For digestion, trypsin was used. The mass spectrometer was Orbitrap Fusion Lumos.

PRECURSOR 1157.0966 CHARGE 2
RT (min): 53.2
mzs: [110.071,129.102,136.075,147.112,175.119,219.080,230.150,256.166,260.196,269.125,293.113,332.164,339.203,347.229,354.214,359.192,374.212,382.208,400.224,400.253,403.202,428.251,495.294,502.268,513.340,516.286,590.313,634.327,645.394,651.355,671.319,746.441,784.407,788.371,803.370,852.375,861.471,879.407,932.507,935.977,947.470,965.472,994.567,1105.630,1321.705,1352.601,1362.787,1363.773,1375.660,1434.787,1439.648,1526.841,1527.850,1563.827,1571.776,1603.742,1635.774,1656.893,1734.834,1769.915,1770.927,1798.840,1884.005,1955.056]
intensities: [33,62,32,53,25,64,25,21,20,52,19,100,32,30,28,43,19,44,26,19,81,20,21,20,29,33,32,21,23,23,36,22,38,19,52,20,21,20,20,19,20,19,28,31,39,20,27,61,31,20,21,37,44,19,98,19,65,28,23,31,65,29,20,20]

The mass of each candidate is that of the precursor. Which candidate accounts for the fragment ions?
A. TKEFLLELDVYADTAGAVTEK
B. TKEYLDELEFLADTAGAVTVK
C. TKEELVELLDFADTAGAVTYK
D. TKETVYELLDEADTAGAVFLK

It's B: TKEYLDELEFLADTAGAVTVK.

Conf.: 99%
Peak assignments: 147.112 y1, 347.229 y3, 645.394 y7, 746.441 y8, 861.471 y9, 932.507 y10, 1321.705 y13, 1434.787 y14, 1563.827 y15, 230.150 b2, 359.192 b3, 879.407 b7, 129.102 y1-H2O, 136.075 immonium Y
Further peaks fit a co-eluting peptide: M[Oxidation]ALALYPVSMQQIM[Oxidation]DIADSGK (2+, m/z 1157.56): 219.080 b2, 332.164 b3, 403.202 b4, 516.286 b5, 590.313 y6, 852.375 y8, 1439.648 y13, 1635.774 y15, 1798.840 y16